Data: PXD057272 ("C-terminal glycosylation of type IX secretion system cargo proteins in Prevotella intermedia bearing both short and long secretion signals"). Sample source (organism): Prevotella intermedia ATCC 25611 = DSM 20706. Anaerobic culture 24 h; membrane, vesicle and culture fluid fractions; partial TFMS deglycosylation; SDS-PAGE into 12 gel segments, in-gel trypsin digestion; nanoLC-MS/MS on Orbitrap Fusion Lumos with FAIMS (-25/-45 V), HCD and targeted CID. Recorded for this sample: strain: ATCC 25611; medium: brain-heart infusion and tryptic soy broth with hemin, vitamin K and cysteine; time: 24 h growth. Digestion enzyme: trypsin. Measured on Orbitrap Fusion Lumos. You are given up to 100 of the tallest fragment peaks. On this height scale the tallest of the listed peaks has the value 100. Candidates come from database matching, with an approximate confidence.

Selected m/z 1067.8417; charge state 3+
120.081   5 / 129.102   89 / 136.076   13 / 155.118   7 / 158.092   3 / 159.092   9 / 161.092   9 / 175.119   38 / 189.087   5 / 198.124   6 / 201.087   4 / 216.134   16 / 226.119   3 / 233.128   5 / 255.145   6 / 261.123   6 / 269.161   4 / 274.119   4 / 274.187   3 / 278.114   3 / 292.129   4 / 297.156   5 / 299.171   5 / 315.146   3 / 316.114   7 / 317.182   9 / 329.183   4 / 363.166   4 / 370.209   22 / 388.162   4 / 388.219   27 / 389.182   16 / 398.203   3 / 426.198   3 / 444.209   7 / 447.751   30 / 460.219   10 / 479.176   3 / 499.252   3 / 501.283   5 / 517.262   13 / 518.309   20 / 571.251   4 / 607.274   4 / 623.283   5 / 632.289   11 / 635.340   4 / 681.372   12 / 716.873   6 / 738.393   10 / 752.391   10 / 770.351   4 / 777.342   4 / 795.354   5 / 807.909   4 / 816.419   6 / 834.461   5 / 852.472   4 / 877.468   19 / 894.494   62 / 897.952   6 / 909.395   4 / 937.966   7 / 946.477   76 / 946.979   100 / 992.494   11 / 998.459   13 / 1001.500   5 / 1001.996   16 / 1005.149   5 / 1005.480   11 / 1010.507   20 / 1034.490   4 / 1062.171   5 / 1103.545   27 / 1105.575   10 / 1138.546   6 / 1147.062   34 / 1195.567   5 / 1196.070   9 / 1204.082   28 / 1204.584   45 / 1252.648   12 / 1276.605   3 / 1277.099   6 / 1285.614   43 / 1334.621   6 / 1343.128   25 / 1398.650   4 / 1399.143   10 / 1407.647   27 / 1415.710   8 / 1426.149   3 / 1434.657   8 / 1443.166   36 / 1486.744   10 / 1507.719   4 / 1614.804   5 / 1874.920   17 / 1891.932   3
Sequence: TSKAEDYNSWQPYQAYFLDGRYPFVR
Probability correct: 0.99
Molecular formula: C149H205N37O43
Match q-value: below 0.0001
Precursor neutral mass: 3200.503 Da
Peak labels: immonium F 120.081, immonium Y 136.076, y(1)-NH3+ 158.092, a(2)+ 161.092, y(1)+ 175.119, b(2)+ 189.087, int QP-CO 198.124, int AE 201.087, int SK 216.134, int QP 226.119, int PY-CO 233.128, int PY 261.123, int SW 274.119, y(2)+ 274.187, int YN 278.114, int YQ 292.129, b(3)-H2O+ 299.171, int WQ 315.146, int AED 316.114, b(3)+ 317.182, int KAE 329.183, int YQA 363.166, b(4)-H2O+ 370.209, int NSW 388.162, b(4)+ 388.219, int QPY 389.182, int KAED 444.209, y(7)++ 447.751, int PYQA 460.219, int AEDY 479.176, b(5)-H2O+ 499.252, y(4)-NH3+ 501.283, b(5)+ 517.262, y(4)+ 518.309, int PYQAY 623.283, b(6)+ 632.289, y(10)++ 635.340, y(5)+ 681.372, y(11)++ 716.873, y(12)++ 752.391, int PYQAYF 770.351, b(7)-H2O+ 777.342, b(7)+ 795.354, y(13)-NH3++ 807.909, y(13)++ 816.419, y(7)-NH3+ 877.468, y(7)+ 894.494, y(14)++ 897.952, b(8)+ 909.395, y(15)-NH3++ 937.966, y(15)++ 946.477, y(15)++ isotope 946.979, y(8)-NH3+ 992.494, y(16)-H2O++ 1001.500, y(16)-NH3++ 1001.996, y(24)+++ 1005.149, y(24)+++ isotope 1005.480, y(16)++ 1010.507, precursor-NH3+++ 1062.171, y(17)++ 1103.545, y(9)-NH3+ 1105.575, y(18)-NH3++ 1138.546, y(18)++ 1147.062, y(19)-NH3++ 1195.567, y(19)-NH3++ isotope 1196.070, y(19)++ 1204.082, y(19)++ isotope 1204.584, y(10)-NH3+ 1252.648, y(20)-H2O++ 1276.605, y(20)-NH3++ 1277.099, y(20)++ 1285.614, y(21)-NH3++ 1334.621, y(21)++ 1343.128, y(22)-H2O++ 1398.650, y(22)-NH3++ 1399.143, y(22)++ 1407.647, y(11)-NH3+ 1415.710, y(23)-NH3++ 1434.657, y(23)++ 1443.166, y(12)-NH3+ 1486.744, y(13)-NH3+ 1614.804, y(15)-NH3+ 1874.920, y(15)+ 1891.932